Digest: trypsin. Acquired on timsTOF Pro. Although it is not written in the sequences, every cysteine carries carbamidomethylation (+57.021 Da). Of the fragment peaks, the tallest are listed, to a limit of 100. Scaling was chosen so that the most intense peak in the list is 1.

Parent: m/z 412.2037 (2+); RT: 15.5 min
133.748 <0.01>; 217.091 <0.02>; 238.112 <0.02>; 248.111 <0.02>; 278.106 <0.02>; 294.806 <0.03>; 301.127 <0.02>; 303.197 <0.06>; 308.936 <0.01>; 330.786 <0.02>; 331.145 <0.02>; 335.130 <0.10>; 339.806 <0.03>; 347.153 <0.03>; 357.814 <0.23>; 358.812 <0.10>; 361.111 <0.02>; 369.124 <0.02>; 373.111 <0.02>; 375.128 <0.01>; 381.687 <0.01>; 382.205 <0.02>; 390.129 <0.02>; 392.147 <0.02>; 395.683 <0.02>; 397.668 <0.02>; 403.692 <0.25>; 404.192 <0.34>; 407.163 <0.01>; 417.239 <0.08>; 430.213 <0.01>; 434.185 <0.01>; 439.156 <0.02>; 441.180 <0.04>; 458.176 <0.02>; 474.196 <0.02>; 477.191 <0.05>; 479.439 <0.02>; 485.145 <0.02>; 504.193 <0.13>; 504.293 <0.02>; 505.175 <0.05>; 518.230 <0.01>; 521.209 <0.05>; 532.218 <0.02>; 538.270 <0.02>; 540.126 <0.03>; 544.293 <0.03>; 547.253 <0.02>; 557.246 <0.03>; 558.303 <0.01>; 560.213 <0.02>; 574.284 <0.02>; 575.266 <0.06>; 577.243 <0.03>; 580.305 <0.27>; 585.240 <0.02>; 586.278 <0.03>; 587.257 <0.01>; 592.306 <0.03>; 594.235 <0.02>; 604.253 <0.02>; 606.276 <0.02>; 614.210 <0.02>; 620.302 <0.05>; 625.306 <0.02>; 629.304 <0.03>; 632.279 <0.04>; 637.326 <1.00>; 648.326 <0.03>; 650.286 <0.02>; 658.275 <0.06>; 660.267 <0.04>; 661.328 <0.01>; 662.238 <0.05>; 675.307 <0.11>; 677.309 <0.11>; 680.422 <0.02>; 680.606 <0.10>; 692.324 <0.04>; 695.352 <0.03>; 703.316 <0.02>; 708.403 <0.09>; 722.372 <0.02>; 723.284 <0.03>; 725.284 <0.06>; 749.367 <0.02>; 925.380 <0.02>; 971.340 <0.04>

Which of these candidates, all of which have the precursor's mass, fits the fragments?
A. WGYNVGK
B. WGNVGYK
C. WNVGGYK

Candidate A, WGYNVGK. How many b and y ions does each candidate match? 6 for A, 3 for B and 3 for C.

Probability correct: 98%
Peak annotations: 637.326 [y6] | 580.305 [y5] | 403.692 [p-NH3^2] | 504.193 [b4-NH3] | 677.309 [b6] | 335.130 [internal GYN] | 417.239 [y4] | 303.197 [y3] | 521.209 [b4] | 620.302 [y6-NH3] | 660.267 [b6-NH3] | 407.163 [b3]